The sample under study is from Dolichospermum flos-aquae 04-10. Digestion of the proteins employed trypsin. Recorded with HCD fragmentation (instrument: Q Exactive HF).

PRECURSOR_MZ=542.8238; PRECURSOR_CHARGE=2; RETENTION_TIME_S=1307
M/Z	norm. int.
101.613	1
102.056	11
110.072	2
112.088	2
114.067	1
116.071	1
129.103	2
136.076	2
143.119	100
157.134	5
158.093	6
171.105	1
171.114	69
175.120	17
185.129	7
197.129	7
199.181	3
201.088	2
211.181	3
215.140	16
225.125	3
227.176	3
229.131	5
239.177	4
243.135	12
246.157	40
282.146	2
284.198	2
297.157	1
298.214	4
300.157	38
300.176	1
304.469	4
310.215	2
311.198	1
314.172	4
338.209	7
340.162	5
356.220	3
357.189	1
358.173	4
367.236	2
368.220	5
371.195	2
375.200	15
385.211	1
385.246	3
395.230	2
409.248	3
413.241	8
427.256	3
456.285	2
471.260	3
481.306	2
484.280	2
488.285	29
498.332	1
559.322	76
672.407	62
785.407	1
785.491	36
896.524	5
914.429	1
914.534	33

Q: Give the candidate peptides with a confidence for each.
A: GIELLAIEAR, probability 0.99

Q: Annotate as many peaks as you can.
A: y1 175.120; y2 246.157; y3 375.200; y4 488.285; y5 559.322; y6 672.407; y7 785.491; y8 914.534; b2 171.114; b3 300.157; b4 413.241; y1-NH3 158.093; y2-NH3 229.131; y3-H2O 357.189; y3-NH3 358.173; y4-NH3 471.260; y8-H2O 896.524; b3-H2O 282.146; b4-H2O 395.230; a2 143.119; a4 385.246; internal-LA-CO 157.134; internal-LA 185.129; internal-LL-CO 199.181; internal-EA 201.088; internal-IE-CO 215.140; internal-IE-H2O 225.125; internal-LL 227.176; internal-IE 243.135; internal-LLA 298.214; internal-AIE 314.172; internal-IEL-H2O 338.209; internal-IEL 356.220; internal-AIEA 385.211; internal-ELLA 427.256; imm(E) 102.056; imm(R-NH3) 112.088

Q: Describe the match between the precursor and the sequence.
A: Calculation gives m/z 542.8217, hence an error of +3.9 ppm.